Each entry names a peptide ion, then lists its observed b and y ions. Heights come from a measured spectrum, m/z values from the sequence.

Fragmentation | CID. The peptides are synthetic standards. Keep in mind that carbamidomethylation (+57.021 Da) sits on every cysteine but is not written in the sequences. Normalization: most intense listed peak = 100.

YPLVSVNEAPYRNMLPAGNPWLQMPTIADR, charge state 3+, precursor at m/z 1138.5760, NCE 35
361.183 (3%) y3+
374.207 (3%) b3+
466.237 (1%) y8++
473.276 (6%) b4+
474.267 (3%) y4+
560.308 (4%) b5+
575.315 (3%) y5+
615.819 (2%) y10++
659.376 (5%) b6+
664.345 (29%) y11++
672.367 (46%) y6+
695.362 (2%) b12++
721.366 (5%) y12++
752.383 (4%) b13++
773.419 (4%) b7+
785.396 (4%) y14++
803.408 (37%) y7+
817.903 (5%) b14++
833.922 (82%) y15++
874.445 (23%) b15++
890.464 (12%) y16++
902.462 (7%) b8+
922.972 (2%) b16++
931.467 (47%) y8+
955.984 (4%) y17++
958.490 (6%) b17++
973.499 (10%) b9+
987.001 (5%) b18++
1013.006 (5%) y18++
1044.023 (22%) b19++
1044.551 (59%) y9+
1070.552 (5%) b10+
1091.056 (7%) y19++
1092.549 (7%) b20++
1172.588 (4%) y20++
1185.589 (9%) b21++
1221.115 (65%) y21++
1230.630 (10%) y10+
1233.615 (8%) b11+
1242.131 (14%) b22++
1256.633 (44%) y22++
1306.160 (18%) b23++
1321.154 (8%) y23++
1327.683 (65%) y11+
1371.680 (23%) b24++
1378.176 (51%) y24++
1389.716 (5%) b12+
1420.207 (2%) b25++
1427.710 (20%) y25++
1441.726 (8%) y12+
1471.226 (100%) y26++
1498.747 (12%) y13+
1503.759 (2%) b13+
1520.760 (24%) y27++
1562.791 (4%) b28++
1569.784 (6%) y14+
1577.302 (6%) y28++
1620.304 (3%) b29++
1625.829 (1%) y29++
1634.800 (7%) b14+
1666.837 (48%) y15+
1747.884 (48%) b15+
1779.921 (3%) y16+
1910.962 (2%) y17+
1915.974 (2%) b17+
1972.995 (2%) b18+

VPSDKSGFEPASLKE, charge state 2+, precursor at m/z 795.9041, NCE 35
276.155 (10%) y2+
284.160 (1%) b3+
389.239 (5%) y3+
399.187 (11%) b4+
476.271 (9%) y4+
527.282 (15%) b5+
532.767 (1%) y10++
547.309 (2%) y5+
558.272 (2%) b11++
596.814 (11%) y11++
601.788 (3%) b12++
614.314 (6%) b6+
644.361 (76%) y6+
654.328 (11%) y12++
658.330 (11%) b13++
671.336 (4%) b7+
697.844 (20%) y13++
722.378 (28%) b14++
746.370 (100%) y14++
773.404 (13%) y7+
818.404 (12%) b8+
920.472 (6%) y8+
947.447 (69%) b9+
977.494 (23%) y9+
1044.500 (2%) b10+
1064.526 (46%) y10+
1115.537 (15%) b11+
1192.621 (19%) y11+
1202.569 (13%) b12+
1307.648 (6%) y12+
1315.653 (41%) b13+
1394.680 (15%) y13+
1491.733 (2%) y14+

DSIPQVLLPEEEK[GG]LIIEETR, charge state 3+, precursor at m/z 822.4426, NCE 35
534.252 (2%) y4+
647.336 (4%) y5+
753.414 (2%) b7+
760.420 (2%) y6+
800.415 (7%) y12++
856.957 (5%) y13++
913.499 (7%) y14++
963.551 (5%) b9+
1027.062 (2%) y16++
1075.589 (100%) y17++

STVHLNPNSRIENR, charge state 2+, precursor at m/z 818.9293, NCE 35
289.162 (51%) y2+
418.204 (5%) y3+
425.214 (31%) b4+
493.262 (5%) y8++
531.289 (15%) y4+
538.298 (46%) b5+
550.284 (3%) y9++
553.789 (3%) b10++
606.826 (10%) y10++
610.331 (3%) b11++
652.341 (49%) b6+
675.355 (23%) y11++
687.390 (5%) y5+
724.889 (8%) y12++
731.873 (13%) b13++
749.394 (5%) b7+
774.422 (21%) y6+
775.413 (15%) y13++
863.437 (5%) b8+
950.469 (5%) b9+
985.517 (21%) y8+
1099.560 (13%) y9+
1106.570 (13%) b10+
1212.644 (5%) y10+
1219.654 (10%) b11+
1348.697 (100%) b12+
1349.703 (51%) y11+
1462.740 (26%) b13+

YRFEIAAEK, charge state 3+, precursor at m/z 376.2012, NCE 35
147.113 (2%) y1+
174.100 (1%) y3++
209.618 (23%) y4++
266.160 (15%) y5++
276.155 (6%) y2+
298.645 (35%) b4++
320.172 (5%) b2+
347.193 (49%) y3+
355.187 (31%) b5++
390.706 (16%) b6++
404.216 (5%) y7++
418.230 (100%) y4+
426.224 (3%) b7++
467.240 (2%) b3+
482.267 (2%) y8++
490.745 (1%) b8++
531.314 (18%) y5+
596.283 (44%) b4+
709.367 (13%) b5+

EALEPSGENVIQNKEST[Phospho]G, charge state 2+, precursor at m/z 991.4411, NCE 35
314.171 (4%) b3+
344.085 (3%) y3+
443.214 (10%) b4+
473.128 (4%) y4+
528.242 (1%) y9++
585.264 (13%) y10++
601.223 (8%) y5+
627.298 (6%) b6+
649.785 (3%) y11++
678.296 (6%) y12++
684.320 (9%) b7+
715.266 (17%) y6+
721.812 (8%) y13++
755.381 (3%) b14++
770.338 (100%) y14++
813.362 (6%) b8+
819.902 (20%) b15++
834.859 (25%) y15++
843.324 (12%) y7+
863.418 (10%) b16++
891.401 (16%) y16++
927.405 (20%) b9+
953.925 (35%) b17++
956.408 (40%) y8+
1026.474 (12%) b10+
1055.477 (4%) y9+
1139.558 (13%) b11+
1169.520 (10%) y10+
1267.616 (7%) b12+
1355.584 (8%) y12+
1381.659 (7%) b13+
1442.616 (4%) y13+
1509.754 (3%) b14+
1539.669 (43%) y14+
1638.797 (4%) b15+

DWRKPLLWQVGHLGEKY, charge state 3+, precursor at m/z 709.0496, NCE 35
302.114 (8%) b2+
310.176 (12%) y2+
402.206 (4%) y7++
439.219 (4%) y3+
451.740 (4%) y8++
455.269 (12%) b7++
458.215 (17%) b3+
496.240 (17%) y4+
548.309 (17%) b8++
586.310 (8%) b4+
608.809 (17%) y10++
609.324 (42%) y5+
612.338 (21%) b9++
661.872 (29%) b10++
665.351 (54%) y11++
683.362 (4%) b5+
690.383 (38%) b11++
721.893 (12%) y12++
746.383 (12%) y6+
758.912 (42%) b12++
770.420 (8%) y13++
796.446 (8%) b6+
803.405 (50%) y7+
815.454 (38%) b13++
834.467 (21%) y14++
843.965 (8%) b14++
902.473 (42%) y8+
908.486 (100%) b15++
909.531 (33%) b7+
972.534 (42%) b16++
1030.532 (12%) y9+
1095.610 (8%) b8+
1216.611 (8%) y10+

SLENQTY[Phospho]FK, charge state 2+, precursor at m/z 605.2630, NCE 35
201.123 (21%) b2+
294.181 (38%) y2+
330.166 (17%) b3+
383.662 (3%) y5++
440.684 (5%) y6++
444.209 (11%) b4+
505.205 (60%) y7++
537.211 (47%) y3+
561.747 (20%) y8++
572.267 (19%) b5+
638.259 (59%) y4+
673.315 (10%) b6+
766.317 (8%) y5+
880.360 (100%) y6+
916.345 (17%) b7+
1009.403 (53%) y7+
1063.413 (11%) b8+

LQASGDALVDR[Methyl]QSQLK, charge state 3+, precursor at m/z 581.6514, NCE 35
242.150 (11%) b2+
313.187 (3%) b3+
586.343 (2%) y10++
672.367 (6%) y12++
715.884 (22%) y13++
742.379 (2%) b14++
751.402 (100%) y14++
815.431 (5%) y15++

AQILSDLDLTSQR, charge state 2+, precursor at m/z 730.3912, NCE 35
303.178 (6%) y2+
313.187 (25%) b3+
390.210 (43%) y3+
426.271 (16%) b4+
491.257 (48%) y4+
513.303 (7%) b5+
574.301 (2%) y10++
604.341 (25%) y5+
628.330 (9%) b6+
630.843 (26%) y11++
694.873 (2%) y12++
719.368 (27%) y6+
741.414 (9%) b7+
832.452 (23%) y7+
856.441 (16%) b8+
947.479 (36%) y8+
969.525 (27%) b9+
1034.511 (100%) y9+
1070.573 (29%) b10+
1147.595 (57%) y10+
1157.605 (4%) b11+
1260.679 (28%) y11+
1285.663 (6%) b12+

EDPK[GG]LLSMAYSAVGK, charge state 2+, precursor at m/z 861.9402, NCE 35
303.203 (1%) y3+
374.240 (1%) y4+
461.272 (3%) y5+
624.335 (4%) y6+
695.372 (6%) y7+
697.352 (2%) b5+
739.905 (100%) y13++
797.419 (2%) y14++
810.436 (3%) b6+
826.413 (6%) y8+
913.445 (24%) y9+
1026.529 (17%) y10+
1028.508 (2%) b8+
1099.545 (1%) b9+
1139.613 (9%) y11+
1262.609 (1%) b10+
1519.746 (2%) b13+

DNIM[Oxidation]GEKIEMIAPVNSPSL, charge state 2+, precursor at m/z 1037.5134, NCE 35
316.187 (6%) y3+
343.161 (1%) b3+
403.219 (3%) y4+
517.262 (6%) y5+
547.218 (2%) b5+
589.265 (2%) b10++
616.330 (4%) y6+
676.261 (3%) b6+
713.383 (79%) y7+
729.852 (2%) b13++
764.408 (2%) y14++
779.386 (2%) b14++
784.420 (83%) y8+
804.356 (4%) b7+
836.408 (5%) b15++
866.436 (8%) y16++
879.924 (16%) b16++
897.504 (7%) y9+
917.440 (6%) b8+
922.978 (14%) y17++
928.450 (3%) b17++
971.966 (44%) b18++
980.000 (47%) y18++
1028.544 (33%) y10+
1046.482 (3%) b9+
1157.587 (5%) y11+
1177.523 (6%) b10+
1270.671 (2%) y12+
1290.607 (84%) b11+
1361.644 (100%) b12+
1458.697 (2%) b13+
1557.765 (10%) b14+
1584.830 (2%) y15+
1671.808 (8%) b15+
1758.840 (9%) b16+